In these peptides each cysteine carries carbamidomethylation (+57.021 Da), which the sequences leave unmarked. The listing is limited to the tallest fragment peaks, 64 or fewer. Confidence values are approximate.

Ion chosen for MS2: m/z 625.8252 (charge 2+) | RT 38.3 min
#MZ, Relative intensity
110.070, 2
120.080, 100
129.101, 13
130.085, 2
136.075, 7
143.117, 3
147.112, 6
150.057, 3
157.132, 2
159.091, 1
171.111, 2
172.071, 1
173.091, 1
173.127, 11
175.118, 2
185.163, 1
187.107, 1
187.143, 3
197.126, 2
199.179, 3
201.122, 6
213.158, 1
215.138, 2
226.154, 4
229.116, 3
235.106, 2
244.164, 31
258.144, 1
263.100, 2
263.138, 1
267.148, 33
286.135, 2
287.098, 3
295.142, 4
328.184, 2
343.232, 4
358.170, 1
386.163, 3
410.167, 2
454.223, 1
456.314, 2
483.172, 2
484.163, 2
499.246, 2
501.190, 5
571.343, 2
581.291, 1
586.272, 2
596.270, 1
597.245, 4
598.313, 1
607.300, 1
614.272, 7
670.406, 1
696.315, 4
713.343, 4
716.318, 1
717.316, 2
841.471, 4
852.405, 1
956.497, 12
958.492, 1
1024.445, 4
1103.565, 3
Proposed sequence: FFDGNVDLVPK (very high)
Mods: none | Monoisotopic mass: 1249.6343 Da | Error: +1.2 ppm | Intensity explained: 72% | Backbone bonds with an ion: 9 of 10 | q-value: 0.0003 | Observed mass: 1249.636 Da | Residues the ladder does not order: G4-N5
Fragment assignments: 120.080 = immonium F, 129.101 = y1-H2O, 130.085 = y1-NH3, 147.112 = y1, 172.071 = internal GN, 185.163 = internal LV-CO, 197.126 = internal VP, 201.122 = internal DL-CO, 213.158 = internal LV, 226.154 = y2-H2O, 229.116 = internal DL, 235.106 = internal FD-CO, 244.164 = y2, 263.100 = internal FD, 267.148 = a2, 287.098 = internal DGN, 295.142 = b2, 328.184 = internal VDL, 343.232 = y3, 386.163 = internal DGNV, 410.167 = b3, 456.314 = y4, 571.343 = y5, 670.406 = y6, 841.471 = y8, 956.497 = y9, 1103.565 = y10

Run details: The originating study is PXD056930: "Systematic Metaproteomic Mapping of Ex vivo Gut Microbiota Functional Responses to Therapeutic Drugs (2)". Recorded for this sample: organism: human gut metagenome; material: feces (ex vivo cultured gut microbiota). The proteins had been digested by trypsin. Peptides were fragmented with HCD and the spectra were recorded on Orbitrap Exploris 480.